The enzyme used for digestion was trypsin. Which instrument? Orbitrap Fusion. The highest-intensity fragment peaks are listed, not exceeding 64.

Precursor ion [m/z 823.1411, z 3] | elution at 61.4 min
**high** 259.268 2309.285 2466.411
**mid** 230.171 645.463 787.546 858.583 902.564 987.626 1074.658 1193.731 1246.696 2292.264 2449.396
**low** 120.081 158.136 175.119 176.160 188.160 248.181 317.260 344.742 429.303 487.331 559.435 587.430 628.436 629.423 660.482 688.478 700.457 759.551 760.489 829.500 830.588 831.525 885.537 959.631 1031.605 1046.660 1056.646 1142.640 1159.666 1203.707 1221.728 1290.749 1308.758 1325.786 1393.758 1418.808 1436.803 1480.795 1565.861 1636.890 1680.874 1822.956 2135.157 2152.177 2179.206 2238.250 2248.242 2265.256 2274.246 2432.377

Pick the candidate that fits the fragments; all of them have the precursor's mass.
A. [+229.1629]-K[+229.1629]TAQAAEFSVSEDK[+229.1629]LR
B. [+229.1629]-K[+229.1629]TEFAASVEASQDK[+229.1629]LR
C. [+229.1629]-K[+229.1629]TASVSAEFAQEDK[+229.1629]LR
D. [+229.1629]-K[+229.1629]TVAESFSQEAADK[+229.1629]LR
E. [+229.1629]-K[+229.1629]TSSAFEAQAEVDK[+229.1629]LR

Pick D, [+229.1629]-K[+229.1629]TVAESFSQEAADK[+229.1629]LR. Matched fragment ions of the b and y series: 7 for A, 7 for B, 7 for C, 23 for D and 7 for E.

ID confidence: 99%
What each peak is: y1 at 175.12 | y3 at 645.46 | y4 at 760.49 | y5 at 831.53 | y6 at 902.56 | y7 at 1031.61 | y8 at 1159.67 | y9 at 1246.70 | y10 at 1393.76 | y11 at 1480.80 | y13 at 1680.87 | b1 at 587.43 | b2 at 688.48 | b2++ at 344.74 | b3 at 787.55 | b4 at 858.58 | b5 at 987.63 | b6 at 1074.66 | b7 at 1221.73 | b8 at 1308.76 | b10 at 1565.86 | b11 at 1636.89 | b13 at 1822.96 | y3-NH3 at 628.44 | y6-NH3 at 885.54 | y8-NH3 at 1142.64 | b6-H2O at 1056.65 | b7-H2O at 1203.71 | b8-H2O at 1290.75 | b9-H2O at 1418.81 | a1 at 559.44 | a2 at 660.48 | a3 at 759.55 | a4 at 830.59 | a5 at 959.63 | a6 at 1046.66 | a7 at 1193.73 | imm(F) at 120.08 | whole tag at 230.17